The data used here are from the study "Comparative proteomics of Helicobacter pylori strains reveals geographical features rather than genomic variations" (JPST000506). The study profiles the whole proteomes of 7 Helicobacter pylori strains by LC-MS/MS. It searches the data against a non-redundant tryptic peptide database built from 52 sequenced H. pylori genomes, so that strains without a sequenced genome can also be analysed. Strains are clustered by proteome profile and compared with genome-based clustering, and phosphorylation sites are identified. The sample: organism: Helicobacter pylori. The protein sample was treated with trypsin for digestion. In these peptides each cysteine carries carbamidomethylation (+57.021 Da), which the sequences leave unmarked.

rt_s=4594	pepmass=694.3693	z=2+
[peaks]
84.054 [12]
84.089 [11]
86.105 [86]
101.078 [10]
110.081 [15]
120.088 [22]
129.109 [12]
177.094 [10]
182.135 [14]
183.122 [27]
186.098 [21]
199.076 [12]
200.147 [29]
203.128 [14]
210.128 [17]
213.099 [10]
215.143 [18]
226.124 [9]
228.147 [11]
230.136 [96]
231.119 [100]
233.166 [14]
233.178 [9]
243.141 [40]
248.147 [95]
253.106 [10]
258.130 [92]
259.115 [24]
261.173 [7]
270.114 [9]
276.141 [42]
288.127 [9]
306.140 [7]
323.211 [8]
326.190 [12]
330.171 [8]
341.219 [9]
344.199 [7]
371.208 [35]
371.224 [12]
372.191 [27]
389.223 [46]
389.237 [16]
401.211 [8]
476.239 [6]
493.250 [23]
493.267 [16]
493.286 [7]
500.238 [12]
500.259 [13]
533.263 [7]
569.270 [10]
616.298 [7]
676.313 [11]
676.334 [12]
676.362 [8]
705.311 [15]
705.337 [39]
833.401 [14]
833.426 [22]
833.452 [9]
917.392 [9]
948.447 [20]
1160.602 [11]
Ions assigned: {"493.250": "y4", "705.337": "y6", "833.426": "y7", "948.447": "y8", "1160.602": "y10", "341.219": "b3", "323.211": "b3-H2O"}
Possible sequences: {"QVLVDKPDFNGR": 0.90}
Mods: none
Elemental formula: C61H98N18O19
Precursor mass error: -1.1 ppm
Matched intensity: 10%
Backbone bonds with an ion: 6 of 11
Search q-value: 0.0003
Source protein: ATP-dependent zinc metalloprotease FtsH (ftsH, P71408)
Residues: 336-347
Species: Helicobacter pylori
Measured neutral mass: 1386.724 Da
Residues the ladder does not order: Q1-V2, P7-D8, F9-R12